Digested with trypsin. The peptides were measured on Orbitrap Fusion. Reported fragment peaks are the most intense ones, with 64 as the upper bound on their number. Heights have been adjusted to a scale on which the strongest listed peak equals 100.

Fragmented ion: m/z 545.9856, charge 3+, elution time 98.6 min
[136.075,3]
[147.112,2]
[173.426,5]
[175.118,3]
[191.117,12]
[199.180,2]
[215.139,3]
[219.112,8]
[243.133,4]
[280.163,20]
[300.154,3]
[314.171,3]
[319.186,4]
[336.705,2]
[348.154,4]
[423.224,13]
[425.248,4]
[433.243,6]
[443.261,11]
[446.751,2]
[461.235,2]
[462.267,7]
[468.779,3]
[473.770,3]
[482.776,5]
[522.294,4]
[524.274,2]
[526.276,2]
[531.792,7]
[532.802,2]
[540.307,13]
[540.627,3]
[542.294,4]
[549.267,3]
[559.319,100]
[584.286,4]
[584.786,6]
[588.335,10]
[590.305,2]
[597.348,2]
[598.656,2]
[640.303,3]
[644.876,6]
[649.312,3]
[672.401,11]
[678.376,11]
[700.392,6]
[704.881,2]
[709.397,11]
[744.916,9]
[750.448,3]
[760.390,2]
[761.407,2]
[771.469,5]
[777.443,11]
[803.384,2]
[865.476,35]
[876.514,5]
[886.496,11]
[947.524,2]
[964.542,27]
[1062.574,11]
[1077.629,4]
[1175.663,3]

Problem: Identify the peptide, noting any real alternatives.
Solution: KNVTPPIDVLPSLSR
Confidence: 0.99

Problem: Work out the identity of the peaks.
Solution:
y1: 175.12
y5(2+): 280.16
b6(2+): 319.19
y6(2+): 336.71
internal PPID: 423.22
b4-H2O: 425.25
b8(2+): 433.24
b4: 443.26
y4: 462.27
b9-H2O(2+): 473.77
b9(2+): 482.78
internal PPIDV: 522.29
y5-NH3: 542.29
y5: 559.32
y11(2+): 597.35
y6: 672.40
b7: 750.45
y7: 771.47
b8: 865.48
y8: 886.50
b9-NH3: 947.52
b9: 964.54
b10: 1077.63

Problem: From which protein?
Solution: V-type ATP synthase beta chain (atpB, A0A3E2VCG1, Enterocloster citroniae), residues 336 to 350; it is shared, with other genes numbering 1.

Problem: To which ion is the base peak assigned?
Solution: m/z 559.319 = y5; the last 5 residues (PSLSR), charge 1+.

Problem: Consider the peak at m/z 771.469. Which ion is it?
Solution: The annotation at m/z 771.469 is y7, which stands for the last 7 residues (VLPSLSR), charge 1+.

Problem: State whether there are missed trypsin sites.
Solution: n = 1; after K1.